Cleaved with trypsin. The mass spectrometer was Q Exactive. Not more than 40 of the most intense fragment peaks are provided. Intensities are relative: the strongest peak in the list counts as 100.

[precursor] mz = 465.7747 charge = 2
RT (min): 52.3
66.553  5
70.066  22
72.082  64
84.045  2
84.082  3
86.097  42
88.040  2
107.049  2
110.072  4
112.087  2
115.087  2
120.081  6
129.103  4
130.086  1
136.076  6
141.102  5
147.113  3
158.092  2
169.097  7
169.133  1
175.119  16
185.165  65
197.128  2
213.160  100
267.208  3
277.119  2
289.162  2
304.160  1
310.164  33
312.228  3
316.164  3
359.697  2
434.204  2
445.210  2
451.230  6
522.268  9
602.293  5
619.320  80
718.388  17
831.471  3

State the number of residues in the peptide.
Residue count: 8.

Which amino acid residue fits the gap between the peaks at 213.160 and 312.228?
A gap of 99.068 fits valine (V), residue mass 99.068.

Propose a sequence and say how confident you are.
1. VLVPAFER (confidence 99%)

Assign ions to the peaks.
ion	m/z
immonium P	70.07
immonium V	72.08
immonium E-H2O	84.05
immonium L/I	86.10
immonium R-NH3	112.09
immonium F	120.08
internal-PA-CO	141.10
y1-NH3	158.09
internal-PA	169.10
internal-VP-CO	169.13
y1	175.12
a2	185.17
internal-VP	197.13
b2	213.16
internal-FE	277.12
y2	304.16
y5^2	310.16
b3	312.23
internal-PAF	316.16
y6^2	359.70
y3-NH3	434.20
internal-PAFE	445.21
y3	451.23
y4	522.27
y5-NH3	602.29
y5	619.32
y6	718.39
y7	831.47

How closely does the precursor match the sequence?
Compared with the calculated m/z (465.7740), the error amounts to +1.5 ppm.

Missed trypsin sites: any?
None present.

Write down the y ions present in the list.
y1, y2, y3, y4, y5, y6 and y7.